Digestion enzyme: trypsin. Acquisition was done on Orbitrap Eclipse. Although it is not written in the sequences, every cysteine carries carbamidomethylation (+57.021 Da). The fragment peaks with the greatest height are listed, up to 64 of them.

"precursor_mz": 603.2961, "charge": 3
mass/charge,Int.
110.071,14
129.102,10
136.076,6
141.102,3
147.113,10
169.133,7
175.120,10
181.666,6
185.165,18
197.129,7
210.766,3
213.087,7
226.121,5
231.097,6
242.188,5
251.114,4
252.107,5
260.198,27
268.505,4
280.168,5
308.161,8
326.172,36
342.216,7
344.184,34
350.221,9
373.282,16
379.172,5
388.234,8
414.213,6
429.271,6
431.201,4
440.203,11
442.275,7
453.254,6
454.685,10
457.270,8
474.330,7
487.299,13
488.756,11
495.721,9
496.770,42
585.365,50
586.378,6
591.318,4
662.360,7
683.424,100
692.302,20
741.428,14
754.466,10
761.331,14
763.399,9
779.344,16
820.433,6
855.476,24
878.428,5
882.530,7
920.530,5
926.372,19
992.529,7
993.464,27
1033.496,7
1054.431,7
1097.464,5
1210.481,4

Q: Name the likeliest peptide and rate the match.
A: RQEYDSM(ox)QAPVVGGVR (near certain, 99%)

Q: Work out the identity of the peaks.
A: {"immonium Y": 136.076, "y1": 175.120, "y7²⁺": 342.216, "y4": 388.234, "b3": 414.213, "b7-H2O²⁺": 454.685, "y5": 487.299, "y6": 586.378, "y7": 683.424, "b5": 692.302, "y8": 754.466, "b6-H2O": 761.331, "b6": 779.344, "y9": 882.530, "b7": 926.372, "b8": 1054.431}

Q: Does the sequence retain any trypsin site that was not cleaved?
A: Missed cleavages: 1; C-terminal to R1.

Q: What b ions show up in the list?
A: b3, b5, b6, b7 and b8.

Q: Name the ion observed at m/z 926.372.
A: The peak at m/z 926.372 comes from b7, that is, the first 7 residues (RQEYDSM), charge 1+.